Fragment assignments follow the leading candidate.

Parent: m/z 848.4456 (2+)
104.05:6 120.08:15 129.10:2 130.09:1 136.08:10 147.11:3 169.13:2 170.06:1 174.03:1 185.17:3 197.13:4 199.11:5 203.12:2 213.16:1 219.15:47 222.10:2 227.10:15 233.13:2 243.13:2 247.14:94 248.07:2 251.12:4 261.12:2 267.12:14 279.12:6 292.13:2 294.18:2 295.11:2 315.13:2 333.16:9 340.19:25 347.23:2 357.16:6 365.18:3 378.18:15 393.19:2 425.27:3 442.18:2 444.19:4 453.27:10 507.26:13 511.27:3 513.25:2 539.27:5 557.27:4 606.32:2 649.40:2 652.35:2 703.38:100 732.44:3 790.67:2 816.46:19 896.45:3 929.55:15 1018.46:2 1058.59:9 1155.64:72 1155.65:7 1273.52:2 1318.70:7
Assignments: {"y1 +K": 147.11, "y3 +SL": 347.23, "y4 +C(cam)": 507.26, "y5 +V": 606.32, "y6 +P": 703.38, "y7 +L": 816.46, "y8 +L": 929.55, "y9 +E": 1058.59, "y10 +P": 1155.64, "y11 +Y": 1318.70, "b2 +VF": 247.14, "b3 +M": 378.18, "y1-18": 129.10, "y1-17": 130.09, "a2": 219.15, "int(PV-28)": 169.13, "int(PV)": 197.13, "int(PE-28)": 199.11, "int(PE)": 227.10, "int(YP-28)": 233.13, "int(EL)": 243.13, "int(C(cam)S)": 248.07, "int(FM-28)": 251.12, "int(YP)": 261.12, "int(FM)": 279.12, "int(PEL)": 340.19, "int(PVC(cam))": 357.16, "int(FMY)": 442.18, "int(PVC(cam)S)": 444.19, "int(PELL)": 453.27, "int(PVC(cam)SL)": 557.27, "imm. M": 104.05, "imm. F": 120.08, "imm. Y": 136.08}
Putative peptide: VFMYPELLPVC(cam)SLK
Certainty: high, 99%
Calculated monoisotopic mass: 1694.8776 Da
Mass error: -0.5 ppm
Intensity explained: 87%
Order not fixed by the main ion series: V1-F2, S12-L13

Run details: Peptides were generated by digestion with trypsin. Data acquired on Orbitrap Fusion Lumos.